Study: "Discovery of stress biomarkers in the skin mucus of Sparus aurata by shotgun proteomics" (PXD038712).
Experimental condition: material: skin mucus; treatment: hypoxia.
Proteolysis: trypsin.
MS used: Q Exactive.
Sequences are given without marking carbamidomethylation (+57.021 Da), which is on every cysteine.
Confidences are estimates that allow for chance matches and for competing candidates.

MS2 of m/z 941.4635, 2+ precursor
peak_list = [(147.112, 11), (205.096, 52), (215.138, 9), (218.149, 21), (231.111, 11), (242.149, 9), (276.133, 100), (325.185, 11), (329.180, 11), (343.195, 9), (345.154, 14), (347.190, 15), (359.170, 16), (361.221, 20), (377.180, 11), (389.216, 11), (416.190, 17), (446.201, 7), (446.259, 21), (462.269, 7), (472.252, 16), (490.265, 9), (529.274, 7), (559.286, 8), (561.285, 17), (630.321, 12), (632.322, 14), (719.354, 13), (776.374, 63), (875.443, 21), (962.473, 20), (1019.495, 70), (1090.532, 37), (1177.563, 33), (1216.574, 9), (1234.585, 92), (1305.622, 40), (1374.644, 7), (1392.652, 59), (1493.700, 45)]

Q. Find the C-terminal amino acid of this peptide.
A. Lysine [K].

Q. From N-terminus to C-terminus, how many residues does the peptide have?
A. Residues: 21.

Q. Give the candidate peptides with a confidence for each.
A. FGALTSAGSAGSVGSADVEAK, 99%

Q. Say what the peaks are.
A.
ion	m/z
b3	276.133
y14	1234.585
y11	1019.495
y8	776.374
y16	1392.652
b2	205.096
y17	1493.700
y15	1305.622
y12	1090.532
y13	1177.563
y2	218.149
y4	446.259
y9	875.443
a4	361.221
y10	962.473
y5	561.285
b5-H2O	472.252
y3	347.190
y6	632.322
y7	719.354
b7-H2O	630.321
y3-H2O	329.180
y1	147.112
b4	389.216
y14-H2O	1216.574
LT internal	215.138
GALT internal	343.195
b5	490.265
GAL internal	242.149
b6-H2O	559.286
y16-H2O	1374.644
a5	462.269

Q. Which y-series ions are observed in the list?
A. y1, y2, y3, y4, y5, y6, y7, y8, y9, y10, y11, y12, y13, y14, y15, y16 and y17.